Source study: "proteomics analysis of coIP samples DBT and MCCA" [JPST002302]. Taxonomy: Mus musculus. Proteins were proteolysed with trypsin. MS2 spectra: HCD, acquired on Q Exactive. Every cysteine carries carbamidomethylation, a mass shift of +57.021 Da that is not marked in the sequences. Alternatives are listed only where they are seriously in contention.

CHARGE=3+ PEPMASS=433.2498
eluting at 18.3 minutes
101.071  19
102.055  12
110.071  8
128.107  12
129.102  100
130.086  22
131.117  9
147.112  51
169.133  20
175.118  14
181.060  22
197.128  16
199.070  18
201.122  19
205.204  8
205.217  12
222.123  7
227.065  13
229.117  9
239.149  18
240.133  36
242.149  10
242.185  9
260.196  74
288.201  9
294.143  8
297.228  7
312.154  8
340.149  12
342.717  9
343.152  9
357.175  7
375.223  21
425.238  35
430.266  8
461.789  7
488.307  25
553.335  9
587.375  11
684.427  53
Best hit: EDLQKPVLDLK
Conf.: 99%
Other possibilities: none found
PTMs: none
Molecular formula: C58H100N14O19
Backbone bonds with an ion: 6 of 10
Source protein: Titin (Ttn, A2ASS6)
Protein positions: 19985-19995
Organism: Mus musculus
Ion assignments:
101.071  19 [Q immonium]
102.055  12 [a1]
110.071  8 [?]
128.107  12 [?]
129.102  100 [y1-18]
130.086  22 [y1-17]
131.117  9 [?]
147.112  51 [y1]
169.133  20 [?]
175.118  14 [?]
181.060  22 [?]
197.128  16 [?]
199.070  18 [?]
201.122  19 [?]
205.204  8 [?]
205.217  12 [?]
222.123  7 [?]
227.065  13 [b2-18]
229.117  9 [?]
239.149  18 [?]
240.133  36 [?]
242.149  10 [?]
242.185  9 [y2-18]
260.196  74 [y2]
288.201  9 [?]
294.143  8 [?]
297.228  7 [?]
312.154  8 [?]
340.149  12 [b3-18]
342.717  9 [y6^2]
343.152  9 [?]
357.175  7 [int. DLQ]
375.223  21 [y3]
425.238  35 [int. PVLD]
430.266  8 [?]
461.789  7 [y8-18^2]
488.307  25 [y4]
553.335  9 [?]
587.375  11 [y5]
684.427  53 [y6]